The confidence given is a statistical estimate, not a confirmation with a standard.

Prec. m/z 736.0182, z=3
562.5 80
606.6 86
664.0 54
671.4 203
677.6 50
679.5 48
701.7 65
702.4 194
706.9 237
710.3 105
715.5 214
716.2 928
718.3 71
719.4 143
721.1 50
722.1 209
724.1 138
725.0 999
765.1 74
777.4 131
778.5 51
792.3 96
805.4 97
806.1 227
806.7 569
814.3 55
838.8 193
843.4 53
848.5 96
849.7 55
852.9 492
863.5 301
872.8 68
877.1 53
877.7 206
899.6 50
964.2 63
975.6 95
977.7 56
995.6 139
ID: QKYEETHAELEASQK(carb)ESR
How sure: 35%
Also possible: none in contention
Measured neutral mass: 2205.033 Da
Fragment annotation:
562.5,y4+
715.5,b12++
765.1,y13++
777.4,y6+
778.5,y6+ 13C
848.5,y7+
849.7,y7+ 13C
975.6,y16++

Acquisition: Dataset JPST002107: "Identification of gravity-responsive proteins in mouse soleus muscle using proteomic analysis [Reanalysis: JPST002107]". This one is from Mus musculus. The sample was digested using trypsin. Fragmentation was carried out by CID, with LTQ Orbitrap Elite as the instrument. MS2 resolution: low (0.5 m/z tolerance).